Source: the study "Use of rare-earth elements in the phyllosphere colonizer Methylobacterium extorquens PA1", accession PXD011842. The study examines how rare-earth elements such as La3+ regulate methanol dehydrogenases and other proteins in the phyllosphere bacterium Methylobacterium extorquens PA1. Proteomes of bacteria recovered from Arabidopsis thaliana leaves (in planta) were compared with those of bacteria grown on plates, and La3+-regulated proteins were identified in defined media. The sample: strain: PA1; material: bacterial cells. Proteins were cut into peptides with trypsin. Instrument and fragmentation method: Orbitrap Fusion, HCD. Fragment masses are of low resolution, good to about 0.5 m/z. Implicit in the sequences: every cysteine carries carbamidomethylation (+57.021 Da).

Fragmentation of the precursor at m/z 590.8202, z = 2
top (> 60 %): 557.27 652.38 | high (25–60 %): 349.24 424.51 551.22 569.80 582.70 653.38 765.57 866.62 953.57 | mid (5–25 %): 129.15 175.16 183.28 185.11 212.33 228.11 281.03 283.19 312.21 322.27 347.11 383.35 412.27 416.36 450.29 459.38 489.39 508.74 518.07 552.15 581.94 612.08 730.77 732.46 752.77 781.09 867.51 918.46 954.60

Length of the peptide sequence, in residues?
The peptide has 11 residues.

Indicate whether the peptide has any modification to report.
The answer is no.

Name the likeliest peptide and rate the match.
AGVSTITTQFR (99%)

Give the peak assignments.
652.38 [y5]; 765.57 [y6]; 551.22 [y4]; 953.57 [y8]; 582.70 [prec-NH3²⁺]; 653.38 [y5 iso1]; 866.62 [y7]; 581.94 [prec-H2O²⁺]; 450.29 [y3]; 416.36 [b5]; 228.11 [b3]; 322.27 [y2]; 867.51 [y7 iso1]; 129.15 [b2]; 552.15 [y4 iso1]; 954.60 [y8 iso1]; 175.16 [y1]; 383.35 [y6²⁺]

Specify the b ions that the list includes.
b2, b3 and b5.

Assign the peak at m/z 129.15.
m/z 129.15 is due to b2, that is, the first 2 residues (AG), charge 1+.